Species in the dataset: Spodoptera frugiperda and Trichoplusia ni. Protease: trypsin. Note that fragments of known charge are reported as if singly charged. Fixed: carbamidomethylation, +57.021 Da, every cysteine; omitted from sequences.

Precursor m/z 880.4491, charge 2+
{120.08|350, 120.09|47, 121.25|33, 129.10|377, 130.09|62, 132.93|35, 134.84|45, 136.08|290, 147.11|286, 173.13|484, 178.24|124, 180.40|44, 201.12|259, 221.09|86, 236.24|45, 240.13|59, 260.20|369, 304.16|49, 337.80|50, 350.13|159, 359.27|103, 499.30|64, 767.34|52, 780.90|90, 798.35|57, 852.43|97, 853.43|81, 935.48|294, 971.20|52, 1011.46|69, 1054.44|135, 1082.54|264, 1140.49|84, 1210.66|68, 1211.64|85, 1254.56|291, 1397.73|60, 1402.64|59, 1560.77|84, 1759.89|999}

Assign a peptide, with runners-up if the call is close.
SIYGEKFADENFVLK
Conf.: very strong
Other candidates: n/a

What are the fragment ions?
120.08 -> imm. F, 129.10 -> y1-H2O, 130.09 -> y1-NH3, 136.08 -> imm. Y, 147.11 -> y1, 173.13 -> a2, 201.12 -> b2, 221.09 -> int. YG, 260.20 -> y2, 350.13 -> int. YGE, 359.27 -> y3, 935.48 -> y8, 1082.54 -> y9, 1254.56 -> b11, 1759.89 -> parent

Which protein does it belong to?
Peptidyl-prolyl cis-trans isomerase (LOC113500627, A0A7E5WAQ5, Trichoplusia ni), residues 77 to 91.

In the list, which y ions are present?
y1, y2, y3, y8 and y9.

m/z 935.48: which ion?
m/z 935.48, ion y8, the last 8 residues (ADENFVLK), charge 1+.

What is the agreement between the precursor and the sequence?
The theoretical value, m/z 880.4487, yields a relative error of +0.5 ppm.